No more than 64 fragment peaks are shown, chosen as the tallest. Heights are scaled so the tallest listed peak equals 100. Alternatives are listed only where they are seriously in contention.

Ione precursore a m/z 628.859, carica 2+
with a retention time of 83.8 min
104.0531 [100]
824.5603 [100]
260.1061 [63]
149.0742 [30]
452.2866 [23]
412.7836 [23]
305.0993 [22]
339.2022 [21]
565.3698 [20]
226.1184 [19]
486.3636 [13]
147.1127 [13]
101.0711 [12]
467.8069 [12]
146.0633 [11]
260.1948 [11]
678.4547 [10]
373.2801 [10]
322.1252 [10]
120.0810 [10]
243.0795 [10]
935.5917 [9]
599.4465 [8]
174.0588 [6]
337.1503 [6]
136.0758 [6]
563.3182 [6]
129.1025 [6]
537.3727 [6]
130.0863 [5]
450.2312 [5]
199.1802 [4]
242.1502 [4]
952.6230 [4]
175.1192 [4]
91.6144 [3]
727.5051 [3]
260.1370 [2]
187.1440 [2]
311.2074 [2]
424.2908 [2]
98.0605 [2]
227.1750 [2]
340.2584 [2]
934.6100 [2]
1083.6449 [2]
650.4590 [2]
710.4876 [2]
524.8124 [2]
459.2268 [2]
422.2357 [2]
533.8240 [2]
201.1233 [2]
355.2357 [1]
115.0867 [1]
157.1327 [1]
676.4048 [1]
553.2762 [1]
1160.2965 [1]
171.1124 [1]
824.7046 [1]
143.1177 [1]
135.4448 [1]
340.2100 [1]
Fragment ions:
y1 147.1127
y2 260.1948
y3 373.2801
y4 486.3636
y5 599.4465
y6 727.5051
y7 824.5603
y7²⁺ 412.7836
y8 952.6230
y9 1083.6449
b1 174.0588
b2 305.0993
y1-H2O 129.1025
y1-NH3 130.0863
y6-NH3 710.4876
y8-NH3 935.5917
y9-NH3²⁺ 533.8240
a1 146.0633
int IL-CO 199.1802
int QP 226.1184
int IL 227.1750
int QI 242.1502
int MQ 260.1061
int PQI 339.2022
int ILL 340.2584
int QIL 355.2357
int PQIL 452.2866
int PQILL 565.3698
int PQILLL 678.4547
Q immonium 101.0711
M immonium 104.0531
Rank 1: [+42.0106]-MMQPQILLLK
Estimated probability: 99%
Next best: none
Modifications: acetylation on the N-terminus | Elemental formula: C57H101N13O14S2 | Calculated monoisotopic mass: 1255.7032 Da | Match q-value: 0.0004 | From protein: T-complex protein 1 subunit eta (PSYICH_LOCUS4413, A0A9P0CRP6) | Location: 1-10 | Species: Psylliodes chrysocephalus | Measured neutral mass: 1255.703 Da | Order taken from the database: none

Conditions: Organism of origin: Psylliodes chrysocephalus. Protease for the digest: trypsin. Data were collected with HCD fragmentation on Q Exactive.